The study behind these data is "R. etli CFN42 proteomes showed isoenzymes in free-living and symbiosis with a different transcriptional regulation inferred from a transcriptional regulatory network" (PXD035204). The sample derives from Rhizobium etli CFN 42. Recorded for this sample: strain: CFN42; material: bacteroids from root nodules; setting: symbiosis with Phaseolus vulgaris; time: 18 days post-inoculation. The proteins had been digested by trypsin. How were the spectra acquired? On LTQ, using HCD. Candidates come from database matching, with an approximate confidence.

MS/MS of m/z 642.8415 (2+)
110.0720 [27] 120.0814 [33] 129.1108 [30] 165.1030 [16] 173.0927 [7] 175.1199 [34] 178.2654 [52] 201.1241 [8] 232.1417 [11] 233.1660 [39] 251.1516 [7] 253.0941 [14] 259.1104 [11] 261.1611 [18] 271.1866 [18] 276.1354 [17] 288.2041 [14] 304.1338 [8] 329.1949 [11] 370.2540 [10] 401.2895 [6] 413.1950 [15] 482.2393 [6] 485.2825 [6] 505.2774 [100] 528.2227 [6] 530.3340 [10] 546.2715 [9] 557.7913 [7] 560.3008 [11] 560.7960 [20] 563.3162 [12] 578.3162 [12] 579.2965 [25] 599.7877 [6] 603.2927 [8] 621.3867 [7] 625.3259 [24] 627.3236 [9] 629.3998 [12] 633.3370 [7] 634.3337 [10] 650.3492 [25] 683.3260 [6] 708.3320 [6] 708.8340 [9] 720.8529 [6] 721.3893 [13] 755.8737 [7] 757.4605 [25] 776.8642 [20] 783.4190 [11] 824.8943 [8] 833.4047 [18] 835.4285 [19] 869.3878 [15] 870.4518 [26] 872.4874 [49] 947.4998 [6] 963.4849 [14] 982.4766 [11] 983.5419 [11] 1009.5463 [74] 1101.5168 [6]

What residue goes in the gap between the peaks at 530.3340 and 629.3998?
The spacing comes out at 99.0658. That corresponds to valine (V), residue mass 99.0684.

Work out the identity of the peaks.
110.0720 -> immonium H | 120.0814 -> immonium F | 175.1199 -> y1 | 253.0941 -> internal HD | 259.1104 -> b2-NH3 | 276.1354 -> b2 | 288.2041 -> y2 | 401.2895 -> y3 | 413.1950 -> b3 | 505.2774 -> y8++ | 528.2227 -> b4 | 530.3340 -> y4 | 560.3008 -> y9-H2O++ | 560.7960 -> y9-NH3++ | 629.3998 -> y5 | 634.3337 -> precursor-NH3++ | 757.4605 -> y6 | 872.4874 -> y7 | 1009.5463 -> y8

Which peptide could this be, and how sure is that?
FQHDQVEILR
Certainty: 99%
Next best: none in contention
Another precursor seems to contribute: TAMLSGVSHDLR (2+, m/z 643.83): 173.0927 -> b2 | 304.1338 -> b3 | 627.3236 -> y5 | 783.4190 -> y7 | 870.4518 -> y8